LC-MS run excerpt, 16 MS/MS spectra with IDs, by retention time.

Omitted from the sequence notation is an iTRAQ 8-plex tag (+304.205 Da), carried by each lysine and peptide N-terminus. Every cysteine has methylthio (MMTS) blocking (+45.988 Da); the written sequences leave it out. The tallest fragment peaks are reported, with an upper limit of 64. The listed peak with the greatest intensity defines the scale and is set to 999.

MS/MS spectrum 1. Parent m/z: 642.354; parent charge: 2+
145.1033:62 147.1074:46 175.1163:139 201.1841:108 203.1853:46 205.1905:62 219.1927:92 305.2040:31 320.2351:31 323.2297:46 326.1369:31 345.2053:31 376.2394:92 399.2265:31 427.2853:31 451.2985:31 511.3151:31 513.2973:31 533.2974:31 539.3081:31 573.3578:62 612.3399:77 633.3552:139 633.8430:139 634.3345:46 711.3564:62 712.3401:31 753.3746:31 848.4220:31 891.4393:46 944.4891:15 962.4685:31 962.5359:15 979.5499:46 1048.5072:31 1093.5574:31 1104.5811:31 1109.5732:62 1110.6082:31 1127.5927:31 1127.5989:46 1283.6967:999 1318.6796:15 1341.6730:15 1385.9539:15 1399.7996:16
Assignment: AYGDRIER
Probability: 85%
Could also be: none in contention
Matched intensity: 59%
Assigned peaks: 175.1163 [y1]; 376.2394 [b1]; 399.2265 [y3-H2O]; 511.3151 [a2]; 539.3081 [b2]; 573.3578 [y4]; 633.3552 [precursor-H2O 2+]; 633.8430 [precursor-NH3 2+]; 711.3564 [b4]; 891.4393 [y7-NH3]; 962.5359 [b6-H2O]; 1109.5732 [b7]; 1283.6967 [precursor]

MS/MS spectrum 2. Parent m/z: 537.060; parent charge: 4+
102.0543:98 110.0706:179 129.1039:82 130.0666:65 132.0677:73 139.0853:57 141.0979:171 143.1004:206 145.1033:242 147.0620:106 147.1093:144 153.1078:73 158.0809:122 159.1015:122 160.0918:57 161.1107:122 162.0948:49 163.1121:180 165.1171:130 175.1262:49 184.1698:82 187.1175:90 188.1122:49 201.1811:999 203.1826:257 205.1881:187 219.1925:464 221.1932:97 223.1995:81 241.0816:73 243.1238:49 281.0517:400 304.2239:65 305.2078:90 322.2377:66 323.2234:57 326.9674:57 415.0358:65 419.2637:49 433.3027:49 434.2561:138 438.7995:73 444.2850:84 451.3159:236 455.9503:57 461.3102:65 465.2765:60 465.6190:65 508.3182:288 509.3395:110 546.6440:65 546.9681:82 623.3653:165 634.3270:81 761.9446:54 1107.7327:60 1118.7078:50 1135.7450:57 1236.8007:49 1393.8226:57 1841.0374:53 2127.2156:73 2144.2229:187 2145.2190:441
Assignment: RKLEEEEDGK
Probability: 90%
Could also be: none in contention
Matched intensity: 17%
Assigned peaks: 102.0543 [immonium E]; 438.7995 [b2-NH3 2+]; 451.3159 [y1]; 461.3102 [b1]; 465.2765 [b6 3+]; 546.6440 [b8 3+]; 623.3653 [y3]; 761.9446 [b7 2+]; 1118.7078 [b4-NH3]; 1135.7450 [b4]; 1393.8226 [b6]; 2145.2190 [precursor]

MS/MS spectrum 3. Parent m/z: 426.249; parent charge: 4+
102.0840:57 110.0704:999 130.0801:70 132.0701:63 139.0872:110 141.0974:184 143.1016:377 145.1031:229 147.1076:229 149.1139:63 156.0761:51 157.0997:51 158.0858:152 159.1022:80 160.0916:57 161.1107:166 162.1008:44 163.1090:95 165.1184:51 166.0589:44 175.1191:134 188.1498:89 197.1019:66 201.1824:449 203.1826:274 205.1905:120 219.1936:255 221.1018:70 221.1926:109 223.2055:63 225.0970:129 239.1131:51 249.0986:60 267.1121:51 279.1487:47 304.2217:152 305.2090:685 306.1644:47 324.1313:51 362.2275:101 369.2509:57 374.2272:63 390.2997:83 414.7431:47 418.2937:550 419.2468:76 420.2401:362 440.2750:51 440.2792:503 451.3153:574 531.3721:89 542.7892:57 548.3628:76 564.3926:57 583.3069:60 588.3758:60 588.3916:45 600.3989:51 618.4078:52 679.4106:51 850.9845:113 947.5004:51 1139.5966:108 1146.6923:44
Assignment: ILSHTEEHK
Probability: 99%
Could also be: none in contention
Matched intensity: 34%
Assigned peaks: 110.0704 [immonium H]; 305.2090 [whole tag]; 390.2997 [a1]; 418.2937 [b1]; 451.3153 [y1]; 531.3721 [b2]; 542.7892 [y6 2+]; 588.3758 [y2]; 600.3989 [b3-H2O]; 618.4078 [b3]; 947.5004 [y5]

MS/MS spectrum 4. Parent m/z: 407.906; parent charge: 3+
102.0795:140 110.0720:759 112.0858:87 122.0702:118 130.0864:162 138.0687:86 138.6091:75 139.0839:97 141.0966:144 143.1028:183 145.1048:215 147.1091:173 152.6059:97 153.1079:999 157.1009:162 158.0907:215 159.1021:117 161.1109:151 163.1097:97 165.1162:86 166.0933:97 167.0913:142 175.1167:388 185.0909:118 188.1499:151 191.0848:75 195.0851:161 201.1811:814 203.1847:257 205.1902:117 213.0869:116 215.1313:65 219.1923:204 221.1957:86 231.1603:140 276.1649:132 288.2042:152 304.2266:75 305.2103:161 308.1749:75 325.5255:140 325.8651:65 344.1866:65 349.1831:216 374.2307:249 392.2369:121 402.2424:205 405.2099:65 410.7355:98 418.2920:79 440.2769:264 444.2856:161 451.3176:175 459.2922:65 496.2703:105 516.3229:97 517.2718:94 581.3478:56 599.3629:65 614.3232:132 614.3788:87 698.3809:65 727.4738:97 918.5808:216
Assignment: RFPDLNR
Probability: 90%
Could also be: none in contention
Matched intensity: 14%
Assigned peaks: 112.0858 [immonium R-NH3]; 158.0907 [y1-NH3]; 175.1167 [y1]; 231.1603 [b1 2+]; 305.2103 [whole tag]; 402.2424 [y3]; 410.7355 [b4 2+]; 517.2718 [y4]; 614.3232 [y5]

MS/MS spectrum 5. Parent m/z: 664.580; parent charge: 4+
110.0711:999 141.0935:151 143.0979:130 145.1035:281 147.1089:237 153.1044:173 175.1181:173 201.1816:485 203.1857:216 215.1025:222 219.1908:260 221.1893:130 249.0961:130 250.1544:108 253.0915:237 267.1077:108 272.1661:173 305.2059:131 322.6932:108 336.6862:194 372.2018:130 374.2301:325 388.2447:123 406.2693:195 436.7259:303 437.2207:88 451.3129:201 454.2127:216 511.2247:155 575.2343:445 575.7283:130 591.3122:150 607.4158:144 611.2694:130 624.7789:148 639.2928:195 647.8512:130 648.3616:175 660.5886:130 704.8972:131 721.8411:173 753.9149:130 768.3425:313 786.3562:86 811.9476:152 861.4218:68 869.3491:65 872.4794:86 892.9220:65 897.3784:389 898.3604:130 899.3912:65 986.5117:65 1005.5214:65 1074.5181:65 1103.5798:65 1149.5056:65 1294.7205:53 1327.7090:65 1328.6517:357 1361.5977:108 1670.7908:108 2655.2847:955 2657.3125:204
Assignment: CGQEEHDVLLSNEEDRK
Probability: 99%
Could also be: none in contention
Matched intensity: 31%
Assigned peaks: 110.0711 [immonium H]; 451.3129 [y1]; 454.2127 [b1]; 511.2247 [b2]; 575.2343 [b7 2+]; 591.3122 [y7 2+]; 607.4158 [y2]; 624.7789 [b8 2+]; 639.2928 [b3]; 647.8512 [y8 2+]; 753.9149 [y10 2+]; 768.3425 [b4]; 897.3784 [b5]; 1361.5977 [b9]

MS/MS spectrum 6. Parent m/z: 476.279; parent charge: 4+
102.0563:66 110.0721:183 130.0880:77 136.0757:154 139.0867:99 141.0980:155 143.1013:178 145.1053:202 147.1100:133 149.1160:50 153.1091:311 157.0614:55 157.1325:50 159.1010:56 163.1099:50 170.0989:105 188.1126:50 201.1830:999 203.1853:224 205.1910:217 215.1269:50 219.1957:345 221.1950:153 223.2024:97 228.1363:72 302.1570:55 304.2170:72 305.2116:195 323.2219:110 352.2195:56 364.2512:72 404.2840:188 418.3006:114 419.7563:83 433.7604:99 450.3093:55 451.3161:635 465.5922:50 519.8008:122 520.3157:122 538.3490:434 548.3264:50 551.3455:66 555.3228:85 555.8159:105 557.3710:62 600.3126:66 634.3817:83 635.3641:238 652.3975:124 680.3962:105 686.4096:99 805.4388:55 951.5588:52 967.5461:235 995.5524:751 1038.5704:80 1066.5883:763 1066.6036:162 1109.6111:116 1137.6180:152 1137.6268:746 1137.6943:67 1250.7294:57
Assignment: LREYEAALNSK
Probability: 99%
Could also be: none in contention
Matched intensity: 38%
Assigned peaks: 102.0563 [immonium E]; 136.0757 [immonium Y]; 305.2116 [whole tag]; 352.2195 [b3 2+]; 418.3006 [b1]; 433.7604 [b4 2+]; 451.3161 [y1]; 538.3490 [y2]; 557.3710 [b2-NH3]; 634.3817 [y3-H2O]; 635.3641 [y3-NH3]; 652.3975 [y3]; 686.4096 [b3-NH3]; 951.5588 [precursor 2+]; 995.5524 [b5]; 1066.5883 [b6]; 1137.6180 [b7]; 1250.7294 [b8]

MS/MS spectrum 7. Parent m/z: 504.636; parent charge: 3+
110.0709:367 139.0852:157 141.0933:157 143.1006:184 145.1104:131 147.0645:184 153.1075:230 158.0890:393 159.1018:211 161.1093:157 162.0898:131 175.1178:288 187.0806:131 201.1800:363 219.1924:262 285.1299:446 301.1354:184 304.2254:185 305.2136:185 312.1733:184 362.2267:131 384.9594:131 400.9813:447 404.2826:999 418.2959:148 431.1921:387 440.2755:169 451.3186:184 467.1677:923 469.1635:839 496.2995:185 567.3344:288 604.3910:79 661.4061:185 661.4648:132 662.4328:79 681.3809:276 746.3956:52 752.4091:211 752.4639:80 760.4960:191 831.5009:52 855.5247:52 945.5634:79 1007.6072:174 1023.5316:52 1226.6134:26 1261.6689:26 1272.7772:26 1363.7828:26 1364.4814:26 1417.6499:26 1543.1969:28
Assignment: VVTGVANALAHR
Probability: 99%
Could also be: none in contention
Matched intensity: 31%
Assigned peaks: 110.0709 [immonium H]; 175.1178 [y1]; 305.2136 [whole tag]; 312.1733 [y2]; 404.2826 [b1]; 496.2995 [y4]; 567.3344 [y5]; 604.3910 [b3]; 661.4061 [b4]; 681.3809 [y6]; 752.4091 [y7]; 760.4960 [b5]; 945.5634 [b7]

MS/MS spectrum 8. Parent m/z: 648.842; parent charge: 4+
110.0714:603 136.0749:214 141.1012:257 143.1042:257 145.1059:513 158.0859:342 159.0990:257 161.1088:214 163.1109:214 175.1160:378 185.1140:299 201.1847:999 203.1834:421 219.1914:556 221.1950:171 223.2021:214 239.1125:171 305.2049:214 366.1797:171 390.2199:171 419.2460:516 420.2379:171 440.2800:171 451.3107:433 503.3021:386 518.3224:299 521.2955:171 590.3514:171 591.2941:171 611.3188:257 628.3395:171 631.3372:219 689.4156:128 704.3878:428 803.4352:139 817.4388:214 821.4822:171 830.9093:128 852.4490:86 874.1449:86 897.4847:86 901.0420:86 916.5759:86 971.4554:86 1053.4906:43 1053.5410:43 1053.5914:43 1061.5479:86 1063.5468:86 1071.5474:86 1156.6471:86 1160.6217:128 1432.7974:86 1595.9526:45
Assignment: NVEGVEEVHELHVWQLAGSR
Probability: 90%
Could also be: none in contention
Matched intensity: 22%
Assigned peaks: 110.0714 [immonium H]; 175.1160 [y1]; 366.1797 [internal EVH]; 503.3021 [y5]; 518.3224 [b2]; 704.3878 [b4]; 817.4388 [y7]; 1053.5410 [y9]; 1061.5479 [b7]; 1160.6217 [b8]

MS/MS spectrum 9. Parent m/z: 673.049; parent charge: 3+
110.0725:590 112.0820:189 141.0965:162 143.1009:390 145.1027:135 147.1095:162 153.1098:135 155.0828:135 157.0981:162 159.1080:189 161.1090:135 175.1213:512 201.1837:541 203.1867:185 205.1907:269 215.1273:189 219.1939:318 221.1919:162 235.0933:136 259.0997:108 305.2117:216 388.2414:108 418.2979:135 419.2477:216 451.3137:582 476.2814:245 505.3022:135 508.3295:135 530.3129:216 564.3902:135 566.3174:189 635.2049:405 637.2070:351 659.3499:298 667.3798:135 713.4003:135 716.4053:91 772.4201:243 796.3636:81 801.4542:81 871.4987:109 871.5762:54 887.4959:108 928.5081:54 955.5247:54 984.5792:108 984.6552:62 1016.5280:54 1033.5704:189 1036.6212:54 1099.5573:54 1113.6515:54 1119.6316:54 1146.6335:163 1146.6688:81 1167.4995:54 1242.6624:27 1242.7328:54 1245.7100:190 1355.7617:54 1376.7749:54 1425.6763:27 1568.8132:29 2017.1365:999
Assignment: SNRLEELVLENAGLR
Probability: 99%
Could also be: none in contention
Matched intensity: 33%
Assigned peaks: 175.1213 [y1]; 305.2117 [whole tag]; 388.2414 [b4 2+]; 530.3129 [y5]; 659.3499 [y6]; 667.3798 [precursor-NH3 3+]; 772.4201 [y7]; 801.4542 [b11 2+]; 871.4987 [y8]; 887.4959 [b5-NH3]; 984.5792 [y9]; 1016.5280 [b6-NH3]; 1033.5704 [b6]; 1146.6335 [b7]; 1242.6624 [y11]; 1245.7100 [b8]; 1355.7617 [y12]; 2017.1365 [precursor]

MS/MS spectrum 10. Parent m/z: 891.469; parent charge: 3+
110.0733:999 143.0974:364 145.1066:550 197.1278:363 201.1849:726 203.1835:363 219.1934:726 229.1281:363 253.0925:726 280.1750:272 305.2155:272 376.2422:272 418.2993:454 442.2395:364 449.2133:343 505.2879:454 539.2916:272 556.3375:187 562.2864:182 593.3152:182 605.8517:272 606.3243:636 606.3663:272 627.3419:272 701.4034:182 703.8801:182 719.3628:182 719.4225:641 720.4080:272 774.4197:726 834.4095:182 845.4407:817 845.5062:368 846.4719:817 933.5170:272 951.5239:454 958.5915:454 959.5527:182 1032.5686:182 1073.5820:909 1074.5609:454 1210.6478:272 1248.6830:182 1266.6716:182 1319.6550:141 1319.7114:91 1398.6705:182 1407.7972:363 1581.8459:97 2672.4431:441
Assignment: AETLMTVTDPVHDIAFAPNLGR
Probability: 90%
Could also be: none in contention
Matched intensity: 36%
Assigned peaks: 110.0733 [immonium H]; 305.2155 [whole tag]; 442.2395 [y4-NH3]; 449.2133 [internal DPVH]; 505.2879 [b2]; 539.2916 [y5-NH3]; 701.4034 [b4-H2O]; 703.8801 [y13 2+]; 719.4225 [b4]; 774.4197 [y7]; 933.5170 [b6-H2O]; 951.5239 [b6]; 1032.5686 [b7-H2O]; 1073.5820 [y10]; 1210.6478 [y11]; 1266.6716 [b9]; 1581.8459 [b12-H2O]

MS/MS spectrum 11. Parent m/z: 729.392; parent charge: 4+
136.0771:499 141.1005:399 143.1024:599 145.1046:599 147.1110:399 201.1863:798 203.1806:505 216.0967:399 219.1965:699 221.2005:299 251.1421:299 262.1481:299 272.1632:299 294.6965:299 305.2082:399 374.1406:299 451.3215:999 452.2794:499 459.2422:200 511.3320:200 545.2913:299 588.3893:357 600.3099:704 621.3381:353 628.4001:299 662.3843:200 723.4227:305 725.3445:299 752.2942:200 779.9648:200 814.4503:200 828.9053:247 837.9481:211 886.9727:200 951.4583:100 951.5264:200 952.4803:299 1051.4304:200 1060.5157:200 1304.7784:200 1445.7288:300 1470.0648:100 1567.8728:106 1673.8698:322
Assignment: AYWQVHLDQVEVASGLTLCK
Probability: 90%
Could also be: none in contention
Matched intensity: 32%
Assigned peaks: 136.0771 [immonium Y]; 216.0967 [internal ASG]; 272.1632 [internal GLT]; 451.3215 [y1]; 545.2913 [b6 2+]; 600.3099 [y2]; 621.3381 [y9 2+]; 814.4503 [y4]; 828.9053 [b11-NH3 2+]; 886.9727 [b12 2+]; 1445.7288 [b9]; 1673.8698 [b11]

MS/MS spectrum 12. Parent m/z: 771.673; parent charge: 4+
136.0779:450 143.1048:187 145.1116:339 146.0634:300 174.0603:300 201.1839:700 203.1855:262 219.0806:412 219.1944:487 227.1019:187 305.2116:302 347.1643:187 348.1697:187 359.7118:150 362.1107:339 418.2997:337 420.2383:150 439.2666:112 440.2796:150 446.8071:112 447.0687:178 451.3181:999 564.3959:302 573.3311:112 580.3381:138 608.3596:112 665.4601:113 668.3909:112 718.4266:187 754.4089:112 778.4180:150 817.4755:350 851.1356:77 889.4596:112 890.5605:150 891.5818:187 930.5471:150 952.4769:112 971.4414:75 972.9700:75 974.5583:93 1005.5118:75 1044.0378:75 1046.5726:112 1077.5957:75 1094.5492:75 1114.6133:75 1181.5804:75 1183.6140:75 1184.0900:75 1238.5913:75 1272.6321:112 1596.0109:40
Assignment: IWNVIYEENCFKPQTIK
Probability: 90%
Could also be: none in contention
Matched intensity: 31%
Assigned peaks: 136.0779 [immonium Y]; 305.2116 [whole tag]; 418.2997 [b1]; 451.3181 [y1]; 564.3959 [y2]; 665.4601 [y3]; 718.4266 [b3]; 817.4755 [b4]; 889.4596 [y16 3+]; 890.5605 [y5]

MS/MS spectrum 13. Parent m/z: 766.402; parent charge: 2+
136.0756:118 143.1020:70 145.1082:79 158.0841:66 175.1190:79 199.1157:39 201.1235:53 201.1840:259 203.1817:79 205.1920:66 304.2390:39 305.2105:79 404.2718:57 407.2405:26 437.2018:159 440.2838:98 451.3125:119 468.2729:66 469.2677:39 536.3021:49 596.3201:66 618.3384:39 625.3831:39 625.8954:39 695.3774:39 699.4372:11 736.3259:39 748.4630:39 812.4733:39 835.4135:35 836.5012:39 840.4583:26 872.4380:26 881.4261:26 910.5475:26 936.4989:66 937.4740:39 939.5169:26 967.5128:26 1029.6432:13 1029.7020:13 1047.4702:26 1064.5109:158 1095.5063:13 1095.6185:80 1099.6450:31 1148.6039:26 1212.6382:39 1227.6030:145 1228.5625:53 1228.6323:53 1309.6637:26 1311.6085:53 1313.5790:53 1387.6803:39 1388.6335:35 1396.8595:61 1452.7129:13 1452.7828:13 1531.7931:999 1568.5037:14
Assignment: YQTVIADICR
Probability: 90%
Could also be: none in contention
Matched intensity: 44%
Assigned peaks: 136.0756 [immonium Y]; 175.1190 [y1]; 305.2105 [whole tag]; 437.2018 [y3]; 440.2838 [a1]; 468.2729 [b1]; 835.4135 [y7]; 1064.5109 [y9]; 1095.6185 [b7]; 1531.7931 [precursor]

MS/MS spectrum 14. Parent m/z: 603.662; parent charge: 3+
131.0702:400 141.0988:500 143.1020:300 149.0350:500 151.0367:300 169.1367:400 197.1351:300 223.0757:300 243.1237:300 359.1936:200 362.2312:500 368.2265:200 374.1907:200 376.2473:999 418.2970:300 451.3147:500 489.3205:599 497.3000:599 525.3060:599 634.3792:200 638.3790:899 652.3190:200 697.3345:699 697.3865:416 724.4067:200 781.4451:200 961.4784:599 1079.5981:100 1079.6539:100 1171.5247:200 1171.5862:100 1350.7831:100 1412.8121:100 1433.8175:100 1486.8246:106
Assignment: GYIPIYTPFFMR
Probability: 90%
Could also be: none in contention
Matched intensity: 27%
Assigned peaks: 362.2312 [b1]; 497.3000 [a2]; 525.3060 [b2]; 638.3790 [b3]; 961.4784 [y7]; 1171.5862 [y9]

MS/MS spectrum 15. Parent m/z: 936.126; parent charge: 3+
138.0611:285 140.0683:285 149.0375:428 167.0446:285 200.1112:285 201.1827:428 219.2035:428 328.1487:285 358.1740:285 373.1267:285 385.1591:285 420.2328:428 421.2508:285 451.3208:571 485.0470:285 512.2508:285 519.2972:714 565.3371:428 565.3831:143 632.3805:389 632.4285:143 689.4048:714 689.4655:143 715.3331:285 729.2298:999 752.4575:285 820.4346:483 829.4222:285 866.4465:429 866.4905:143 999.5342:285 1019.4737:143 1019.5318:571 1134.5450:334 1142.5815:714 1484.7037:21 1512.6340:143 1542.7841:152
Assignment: DVLGMAQDEMAQAFEDWNK
Probability: 90%
Could also be: none in contention
Matched intensity: 40%
Assigned peaks: 420.2328 [b1]; 451.3208 [y1]; 519.2972 [b2]; 632.3805 [b3]; 689.4048 [b4]; 820.4346 [b5]; 866.4465 [y4]; 1019.5318 [b7]; 1134.5450 [b8]; 1142.5815 [y6]

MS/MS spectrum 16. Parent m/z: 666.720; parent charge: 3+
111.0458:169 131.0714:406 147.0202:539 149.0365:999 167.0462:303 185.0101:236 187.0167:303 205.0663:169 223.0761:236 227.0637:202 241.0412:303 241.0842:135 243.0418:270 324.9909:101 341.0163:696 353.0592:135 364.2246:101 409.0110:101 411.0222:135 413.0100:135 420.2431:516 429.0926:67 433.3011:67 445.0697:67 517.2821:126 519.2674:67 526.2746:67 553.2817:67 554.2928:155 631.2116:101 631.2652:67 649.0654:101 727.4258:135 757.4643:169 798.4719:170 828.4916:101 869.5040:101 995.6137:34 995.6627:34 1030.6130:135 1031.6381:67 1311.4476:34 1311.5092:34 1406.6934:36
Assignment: DPPLAAVTTAVQELLR
Probability: 90%
Could also be: none in contention
Matched intensity: 16%
Assigned peaks: 420.2431 [b1]; 517.2821 [b2]; 727.4258 [b4]; 757.4643 [y6]; 798.4719 [b5]; 828.4916 [y7]; 869.5040 [b6]

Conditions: The sample comes from Homo sapiens. Sample details: strain: Calu-3; material: cells. Protein digestion was performed with trypsin. Data were collected on TripleTOF 5600.